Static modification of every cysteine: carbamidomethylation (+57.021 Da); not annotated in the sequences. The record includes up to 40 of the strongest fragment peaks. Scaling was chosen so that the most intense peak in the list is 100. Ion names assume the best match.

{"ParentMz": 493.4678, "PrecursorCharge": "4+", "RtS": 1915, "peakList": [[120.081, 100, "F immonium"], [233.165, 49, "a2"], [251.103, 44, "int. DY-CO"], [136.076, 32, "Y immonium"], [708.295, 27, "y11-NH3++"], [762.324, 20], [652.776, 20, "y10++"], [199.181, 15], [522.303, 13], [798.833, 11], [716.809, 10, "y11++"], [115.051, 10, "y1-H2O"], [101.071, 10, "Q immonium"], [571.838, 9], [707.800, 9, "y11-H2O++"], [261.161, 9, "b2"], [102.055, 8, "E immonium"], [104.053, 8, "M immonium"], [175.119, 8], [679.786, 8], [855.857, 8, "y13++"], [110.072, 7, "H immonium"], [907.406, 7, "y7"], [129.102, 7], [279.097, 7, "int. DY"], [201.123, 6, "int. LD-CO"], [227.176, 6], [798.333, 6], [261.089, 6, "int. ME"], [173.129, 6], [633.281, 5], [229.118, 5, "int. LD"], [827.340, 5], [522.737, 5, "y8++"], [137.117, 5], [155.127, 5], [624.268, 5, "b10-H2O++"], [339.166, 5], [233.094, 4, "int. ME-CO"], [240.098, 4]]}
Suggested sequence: FLDYQMEHSNECKRN
ID confidence: highly likely
Lower-ranked matches: nothing close
Explained intensity: 74%
Bond coverage: 5 of 14
Protein match: Neuropilin and tolloid-like protein 2 (NETO2, Q8NC67)
Protein positions: 223-237
Neutral mass: 1969.842 Da
Residues the ladder does not order: F1-L2, D3-Y4, M6-E7, S9-N15

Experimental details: The origin of the sample is Homo sapiens. Sample details: strain: Jurkat; extract: K-GG peptide immunoprecipitation; method: SILAC triple labelling (light/medium/heavy), basic reversed-phase fractionation; fraction: basic reversed-phase fraction 7. The technique used to fragment the peptides was HCD.